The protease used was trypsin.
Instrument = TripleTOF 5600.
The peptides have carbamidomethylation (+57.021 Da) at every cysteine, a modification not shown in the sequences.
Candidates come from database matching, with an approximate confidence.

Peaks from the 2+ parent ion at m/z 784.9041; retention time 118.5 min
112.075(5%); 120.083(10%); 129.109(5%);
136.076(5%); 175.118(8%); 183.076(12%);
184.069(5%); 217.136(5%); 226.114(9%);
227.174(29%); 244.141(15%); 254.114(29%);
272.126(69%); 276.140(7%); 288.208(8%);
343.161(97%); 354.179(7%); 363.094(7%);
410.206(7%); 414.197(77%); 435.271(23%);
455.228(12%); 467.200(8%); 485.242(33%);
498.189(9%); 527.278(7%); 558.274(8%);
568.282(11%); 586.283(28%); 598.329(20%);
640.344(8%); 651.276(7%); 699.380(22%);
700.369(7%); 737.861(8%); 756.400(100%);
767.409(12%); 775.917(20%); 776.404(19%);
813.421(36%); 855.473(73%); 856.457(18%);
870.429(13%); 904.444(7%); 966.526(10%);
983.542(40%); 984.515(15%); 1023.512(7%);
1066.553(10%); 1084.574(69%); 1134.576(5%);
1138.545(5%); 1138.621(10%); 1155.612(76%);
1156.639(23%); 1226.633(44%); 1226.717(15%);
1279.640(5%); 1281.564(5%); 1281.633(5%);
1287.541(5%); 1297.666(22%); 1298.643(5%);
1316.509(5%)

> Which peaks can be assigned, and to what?
175.12 is y1, 288.21 is y2, 435.27 is y3, 598.33 is y4, 699.38 is y5, 756.40 is y6, 855.47 is y7, 983.54 is y8, 1084.57 is y9, 1155.61 is y10, 1226.63 is y11, 1297.67 is y12, 272.13 is b3, 343.16 is b4, 414.20 is b5, 485.24 is b6, 586.28 is b7, 813.42 is b9, 870.43 is b10, 1281.63 is b13, 1066.55 is y9-H2O, 640.34 is y12-H2O^2, 183.08 is b2-H2O, 254.11 is b3-H2O, 568.28 is b7-H2O, 776.40 is precursor-NH3^2, 120.08 is immonium F, 136.08 is immonium Y

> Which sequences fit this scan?
[Acetyl]-ASAAAATQVGTYFLR
Posterior probability: 99%

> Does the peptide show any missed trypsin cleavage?
No missed cleavages.

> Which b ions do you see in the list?
b3, b4, b5, b6, b7, b9, b10 and b13.

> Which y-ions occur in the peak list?
y1, y2, y3, y4, y5, y6, y7, y8, y9, y10, y11 and y12.